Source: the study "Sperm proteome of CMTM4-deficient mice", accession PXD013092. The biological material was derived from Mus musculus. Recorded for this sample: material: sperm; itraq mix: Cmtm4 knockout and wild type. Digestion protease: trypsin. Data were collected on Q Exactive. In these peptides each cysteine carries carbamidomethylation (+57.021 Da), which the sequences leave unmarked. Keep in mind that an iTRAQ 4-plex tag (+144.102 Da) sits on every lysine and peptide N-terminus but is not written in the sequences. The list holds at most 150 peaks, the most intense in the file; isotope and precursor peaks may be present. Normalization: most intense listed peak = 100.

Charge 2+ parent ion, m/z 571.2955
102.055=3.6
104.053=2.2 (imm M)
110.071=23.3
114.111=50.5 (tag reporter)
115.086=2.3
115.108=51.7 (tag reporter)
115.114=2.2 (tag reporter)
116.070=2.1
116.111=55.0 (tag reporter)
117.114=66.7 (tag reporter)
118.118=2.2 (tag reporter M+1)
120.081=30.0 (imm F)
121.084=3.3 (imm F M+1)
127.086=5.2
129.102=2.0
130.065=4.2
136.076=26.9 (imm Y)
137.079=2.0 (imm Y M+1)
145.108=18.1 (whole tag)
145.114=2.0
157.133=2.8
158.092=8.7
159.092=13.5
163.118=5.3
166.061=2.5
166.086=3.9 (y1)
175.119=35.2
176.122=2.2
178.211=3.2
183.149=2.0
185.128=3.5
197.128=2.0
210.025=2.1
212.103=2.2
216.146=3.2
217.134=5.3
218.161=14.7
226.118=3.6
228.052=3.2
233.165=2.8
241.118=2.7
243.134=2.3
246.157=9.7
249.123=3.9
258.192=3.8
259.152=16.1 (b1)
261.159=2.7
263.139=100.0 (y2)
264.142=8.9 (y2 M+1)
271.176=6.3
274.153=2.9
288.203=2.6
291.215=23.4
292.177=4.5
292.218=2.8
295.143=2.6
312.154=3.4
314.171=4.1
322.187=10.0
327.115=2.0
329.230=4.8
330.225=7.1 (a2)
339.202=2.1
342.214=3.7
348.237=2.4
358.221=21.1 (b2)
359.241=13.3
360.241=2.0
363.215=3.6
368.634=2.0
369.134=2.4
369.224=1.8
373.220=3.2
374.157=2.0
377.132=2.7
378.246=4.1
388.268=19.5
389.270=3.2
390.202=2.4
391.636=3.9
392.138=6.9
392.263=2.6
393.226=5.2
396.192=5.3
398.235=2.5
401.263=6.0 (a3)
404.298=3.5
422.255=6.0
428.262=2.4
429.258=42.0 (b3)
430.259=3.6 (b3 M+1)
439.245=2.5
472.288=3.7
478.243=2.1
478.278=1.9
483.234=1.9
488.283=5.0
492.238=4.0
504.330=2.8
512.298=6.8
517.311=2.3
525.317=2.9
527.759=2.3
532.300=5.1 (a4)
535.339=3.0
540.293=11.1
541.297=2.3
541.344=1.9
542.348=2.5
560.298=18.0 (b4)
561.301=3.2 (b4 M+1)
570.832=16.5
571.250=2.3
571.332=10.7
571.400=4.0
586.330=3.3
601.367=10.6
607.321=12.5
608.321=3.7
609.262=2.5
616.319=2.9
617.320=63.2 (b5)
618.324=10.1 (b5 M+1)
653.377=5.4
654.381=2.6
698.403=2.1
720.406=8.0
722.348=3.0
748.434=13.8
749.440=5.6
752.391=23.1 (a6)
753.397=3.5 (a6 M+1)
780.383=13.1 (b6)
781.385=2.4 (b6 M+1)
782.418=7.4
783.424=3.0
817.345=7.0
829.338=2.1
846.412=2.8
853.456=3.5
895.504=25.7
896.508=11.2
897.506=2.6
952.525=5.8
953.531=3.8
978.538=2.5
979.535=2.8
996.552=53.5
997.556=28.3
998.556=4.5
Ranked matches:
1) NVAMGYVPF, 99%
Mods: only the fixed ones | Formula: C51[13C]3H80N11[15N]O13S | Explained intensity: 49% | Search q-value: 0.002 | Protein: Aminomethyltransferase, mitochondrial (Amt, Q8CFA2) | Location: 359-367 | Neutral mass: 1140.576 Da | Peptide ends: one end was not made by the enzyme | Residues whose order the peaks leave open: none